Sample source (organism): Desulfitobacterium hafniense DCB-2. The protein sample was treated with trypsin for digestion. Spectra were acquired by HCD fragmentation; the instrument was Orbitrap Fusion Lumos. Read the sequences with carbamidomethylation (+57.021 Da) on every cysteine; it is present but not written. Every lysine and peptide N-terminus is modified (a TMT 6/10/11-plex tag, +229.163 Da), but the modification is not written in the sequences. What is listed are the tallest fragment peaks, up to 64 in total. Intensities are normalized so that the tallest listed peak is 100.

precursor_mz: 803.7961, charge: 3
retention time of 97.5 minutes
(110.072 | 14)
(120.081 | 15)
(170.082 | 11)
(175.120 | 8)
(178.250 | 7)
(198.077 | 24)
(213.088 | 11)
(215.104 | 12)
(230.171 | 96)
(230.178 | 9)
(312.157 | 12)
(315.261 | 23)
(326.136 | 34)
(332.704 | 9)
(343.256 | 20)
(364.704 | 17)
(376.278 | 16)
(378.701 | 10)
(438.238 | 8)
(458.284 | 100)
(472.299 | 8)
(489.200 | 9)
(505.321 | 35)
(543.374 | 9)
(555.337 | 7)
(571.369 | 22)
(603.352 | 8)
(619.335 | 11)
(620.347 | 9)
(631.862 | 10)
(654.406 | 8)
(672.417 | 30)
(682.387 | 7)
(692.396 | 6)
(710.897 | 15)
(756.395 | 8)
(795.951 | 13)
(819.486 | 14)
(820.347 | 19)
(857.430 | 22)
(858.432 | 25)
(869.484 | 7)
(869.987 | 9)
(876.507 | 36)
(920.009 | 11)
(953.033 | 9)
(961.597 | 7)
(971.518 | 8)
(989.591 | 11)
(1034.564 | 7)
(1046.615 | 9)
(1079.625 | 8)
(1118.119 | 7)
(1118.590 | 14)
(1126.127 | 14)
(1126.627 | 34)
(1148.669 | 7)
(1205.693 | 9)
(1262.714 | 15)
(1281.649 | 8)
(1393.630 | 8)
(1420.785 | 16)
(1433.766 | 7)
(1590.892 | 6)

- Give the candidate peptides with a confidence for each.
  IDITFGLGTGGGGGKDEK - confident, 99%

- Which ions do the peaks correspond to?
  120.081 imm F
230.171 whole tag
315.261 a1
343.256 b1
376.278 y1
458.284 b2
505.321 y2
543.374 a3
571.369 b3
603.352 y8^2
620.347 y3
631.862 y9^2
654.406 b4-H2O
672.417 b4
682.387 y10^2
710.897 y11^2
795.951 y13^2
819.486 b5
869.484 y14^2
869.987 y14^2 13C
876.507 b6
920.009 y15^2
953.033 b16^2
961.597 a7
989.591 b7
1046.615 b8
1148.669 y7
1205.693 y8
1262.714 y9
1420.785 y11
1590.892 y13

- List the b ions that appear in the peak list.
  b1, b2, b3, b4, b5, b6, b7, b8 and b16.

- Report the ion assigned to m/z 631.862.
  m/z 631.862, ion y9^2, the last 9 residues (GGGGGKDEK), charge 2+.